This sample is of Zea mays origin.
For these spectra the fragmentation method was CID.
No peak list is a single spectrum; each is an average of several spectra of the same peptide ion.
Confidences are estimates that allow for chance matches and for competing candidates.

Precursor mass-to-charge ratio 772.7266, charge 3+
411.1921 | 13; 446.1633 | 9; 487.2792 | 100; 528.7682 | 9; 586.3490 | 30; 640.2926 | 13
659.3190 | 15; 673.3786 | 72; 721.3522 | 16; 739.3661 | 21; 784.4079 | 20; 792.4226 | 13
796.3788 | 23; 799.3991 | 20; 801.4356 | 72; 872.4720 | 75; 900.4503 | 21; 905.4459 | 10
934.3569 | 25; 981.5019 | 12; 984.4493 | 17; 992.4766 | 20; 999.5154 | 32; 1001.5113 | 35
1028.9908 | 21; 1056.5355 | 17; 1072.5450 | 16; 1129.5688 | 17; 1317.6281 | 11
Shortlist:
1. LFPGQGAQTVGMGAEAQSVPAATK	99%
Elemental formula: C100H162N28O33S
Matched intensity: 74%
Order not shown by the fragments: L1-Q8, P20-K24
Identified fragments:
m/z 411.1921: int. PGQGA
m/z 487.2792: y5
m/z 586.3490: y6
m/z 659.3190: y14++
m/z 673.3786: y7
m/z 784.4079: y8-NH3
m/z 799.3991: b8
m/z 801.4356: y8
m/z 872.4720: y9
m/z 900.4503: b9
m/z 981.5019: b10-H2O
m/z 999.5154: b10
m/z 1001.5113: y10
m/z 1056.5355: b11
m/z 1072.5450: y11
m/z 1129.5688: y12
m/z 1317.6281: y14